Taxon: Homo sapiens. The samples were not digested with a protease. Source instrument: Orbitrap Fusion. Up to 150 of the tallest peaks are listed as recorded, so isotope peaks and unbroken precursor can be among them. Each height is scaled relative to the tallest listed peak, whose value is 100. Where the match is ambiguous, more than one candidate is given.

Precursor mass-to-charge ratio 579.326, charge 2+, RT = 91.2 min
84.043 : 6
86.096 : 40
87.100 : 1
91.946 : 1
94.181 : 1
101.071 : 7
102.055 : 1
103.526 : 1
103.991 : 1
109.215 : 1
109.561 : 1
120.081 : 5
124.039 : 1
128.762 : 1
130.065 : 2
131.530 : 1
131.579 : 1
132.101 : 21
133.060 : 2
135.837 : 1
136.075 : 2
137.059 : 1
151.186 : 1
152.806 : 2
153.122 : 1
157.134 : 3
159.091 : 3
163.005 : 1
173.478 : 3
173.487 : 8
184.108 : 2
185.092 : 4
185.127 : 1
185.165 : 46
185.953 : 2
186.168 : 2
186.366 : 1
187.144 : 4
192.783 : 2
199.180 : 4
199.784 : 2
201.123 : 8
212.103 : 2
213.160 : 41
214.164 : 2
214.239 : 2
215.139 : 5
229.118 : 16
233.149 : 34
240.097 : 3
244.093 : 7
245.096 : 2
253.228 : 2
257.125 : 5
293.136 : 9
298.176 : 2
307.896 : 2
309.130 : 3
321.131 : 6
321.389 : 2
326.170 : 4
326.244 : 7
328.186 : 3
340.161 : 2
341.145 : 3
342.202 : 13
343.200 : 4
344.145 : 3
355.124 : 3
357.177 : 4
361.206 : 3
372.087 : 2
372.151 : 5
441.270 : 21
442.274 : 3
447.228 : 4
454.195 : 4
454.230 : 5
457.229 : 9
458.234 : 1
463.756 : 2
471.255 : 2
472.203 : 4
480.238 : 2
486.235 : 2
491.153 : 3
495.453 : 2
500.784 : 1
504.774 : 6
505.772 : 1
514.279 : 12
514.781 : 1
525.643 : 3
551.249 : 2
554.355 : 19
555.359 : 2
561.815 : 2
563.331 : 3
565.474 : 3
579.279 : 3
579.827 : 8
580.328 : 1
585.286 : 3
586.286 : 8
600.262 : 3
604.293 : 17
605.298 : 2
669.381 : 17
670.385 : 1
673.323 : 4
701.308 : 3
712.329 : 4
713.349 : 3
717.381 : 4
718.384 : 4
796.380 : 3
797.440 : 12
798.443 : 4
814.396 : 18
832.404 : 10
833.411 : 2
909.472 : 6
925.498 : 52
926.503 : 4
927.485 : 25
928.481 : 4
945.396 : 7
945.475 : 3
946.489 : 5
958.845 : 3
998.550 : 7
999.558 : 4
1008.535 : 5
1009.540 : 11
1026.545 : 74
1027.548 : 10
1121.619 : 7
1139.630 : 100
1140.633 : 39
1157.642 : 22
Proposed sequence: VLLDLDQQTL
Probability: 0.99
Modified residues: none
Monoisotopic mass: 1156.6340 Da
Explained intensity: 61%
Cleavages seen: 8 of 9
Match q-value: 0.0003
Protein: Anion exchange protein 2 (SLC4A2, P04920)
Residues: 385-394
Taxon: Homo sapiens
Peak identities: Imm-L/I 86.096 | Imm-L/I M+1 87.100 | Imm-Q 101.071 | y1 132.101 | a2 185.165 | a2 M+1 186.168 | internal-LD-CO 201.123 | b2 213.160 | b2 M+1 214.164 | y2-H2O 215.139 | internal-LD 229.118 | y2 233.149 | internal-DQ 244.093 | internal-DQ M+1 245.096 | internal-QQ 257.125 | b3 326.244 | internal-LLD 342.202 | y3-H2O 343.200 | internal-DLD 344.145 | internal-LDQ 357.177 | y3 361.206 | internal-DQQ 372.151 | b4 441.270 | b4 M+1 442.274 | internal-LDLD 457.229 | internal-LDLD M+1 458.234 | y4-H2O 471.255 | internal-DLDQ 472.203 | b5 554.355 | b5 M+1 555.359 | y5-H2O 586.286 | y5 604.293 | y5 M+1 605.298 | b6 669.381 | b6 M+1 670.385 | y6 717.381 | y6 M+1 718.384 | b7 797.440 | b7 M+1 798.443 | y7-H2O 814.396 | y7 832.404 | y7 M+1 833.411 | b8 925.498 | b8 M+1 926.503 | y8-H2O 927.485 | y8-H2O M+1 928.481 | a9 998.550 | a9 M+1 999.558 | b9-H2O 1008.535 | b9 1026.545 | b9 M+1 1027.548 | precursor 1157.642